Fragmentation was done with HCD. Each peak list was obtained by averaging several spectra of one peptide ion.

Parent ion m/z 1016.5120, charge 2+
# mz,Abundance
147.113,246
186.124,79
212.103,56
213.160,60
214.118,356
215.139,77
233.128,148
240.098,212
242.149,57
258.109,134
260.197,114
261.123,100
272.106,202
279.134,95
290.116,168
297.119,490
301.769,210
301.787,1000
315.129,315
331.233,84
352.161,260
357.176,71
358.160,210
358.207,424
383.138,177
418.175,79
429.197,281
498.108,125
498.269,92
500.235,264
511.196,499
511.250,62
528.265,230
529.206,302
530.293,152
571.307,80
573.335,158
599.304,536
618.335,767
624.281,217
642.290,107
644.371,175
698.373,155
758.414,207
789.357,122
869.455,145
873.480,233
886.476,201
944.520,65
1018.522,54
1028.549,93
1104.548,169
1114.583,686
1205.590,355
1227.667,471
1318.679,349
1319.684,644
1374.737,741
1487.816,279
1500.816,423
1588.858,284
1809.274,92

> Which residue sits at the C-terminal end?
Lysine, K.

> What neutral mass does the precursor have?
2031.009 Da. Working: subtract the proton mass 1.00728 from the m/z, then multiply by 2.

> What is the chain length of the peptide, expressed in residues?
18 residues long.

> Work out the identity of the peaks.
147.113: y1 +K, 260.197: y2 +L, 331.233: y3 +A, 573.335: y5 +NQ, 644.371: y6 +A, 758.414: y7 +N, 886.476: y8 +Q, 1114.583: y10 +VE, 1227.667: y11 +L, 1374.737: y12 +F, 1487.816: y13 +I, 1588.858: y14 +T, 240.098: b2 +E[-18.0106]Q, 297.119: b3 +G, 869.455: y8-NH3, 212.103: a2, 357.176: internal VEQ

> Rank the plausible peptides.
E[-18.0106]QGM[+15.9949]TIFLVEQNANQALK [99%]

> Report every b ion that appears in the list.
b2 and b3.